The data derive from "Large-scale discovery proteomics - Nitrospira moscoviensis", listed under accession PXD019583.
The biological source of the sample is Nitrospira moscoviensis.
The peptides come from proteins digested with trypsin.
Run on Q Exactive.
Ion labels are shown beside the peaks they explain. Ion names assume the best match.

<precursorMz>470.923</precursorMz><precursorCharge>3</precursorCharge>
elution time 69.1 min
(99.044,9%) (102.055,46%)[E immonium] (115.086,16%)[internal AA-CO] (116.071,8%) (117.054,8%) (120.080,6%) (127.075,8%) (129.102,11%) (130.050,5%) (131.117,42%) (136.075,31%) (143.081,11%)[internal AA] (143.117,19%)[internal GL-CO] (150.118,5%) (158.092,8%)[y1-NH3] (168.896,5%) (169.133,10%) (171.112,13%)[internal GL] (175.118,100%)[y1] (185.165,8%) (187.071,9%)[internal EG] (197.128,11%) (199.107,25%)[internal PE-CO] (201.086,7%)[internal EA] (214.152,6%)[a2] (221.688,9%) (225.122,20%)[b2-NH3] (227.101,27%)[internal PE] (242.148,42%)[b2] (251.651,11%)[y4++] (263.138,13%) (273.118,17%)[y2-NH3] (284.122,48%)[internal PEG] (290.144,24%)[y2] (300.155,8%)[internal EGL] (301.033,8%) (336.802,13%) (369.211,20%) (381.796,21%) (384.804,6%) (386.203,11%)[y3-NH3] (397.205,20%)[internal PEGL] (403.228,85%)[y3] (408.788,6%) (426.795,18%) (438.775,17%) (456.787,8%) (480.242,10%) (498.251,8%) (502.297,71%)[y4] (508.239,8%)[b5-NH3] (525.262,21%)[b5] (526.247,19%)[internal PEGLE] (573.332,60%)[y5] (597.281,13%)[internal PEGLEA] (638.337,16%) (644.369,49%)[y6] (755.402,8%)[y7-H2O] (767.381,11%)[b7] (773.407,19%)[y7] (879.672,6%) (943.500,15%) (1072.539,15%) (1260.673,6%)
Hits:
- LQPEGLEAAVLDR (99%)
PTMs: none
Chemical formula: C61H103N17O21
Monoisotopic mass: 1409.7514 Da
Share of listed intensity explained: 69%
Source protein: Proteasome subunit alpha (prcA, A0A0K2GH61)
Protein positions: 197-209
Neutral mass: 1409.747 Da
Residues whose order the peaks leave open: L1-Q2, P3-G5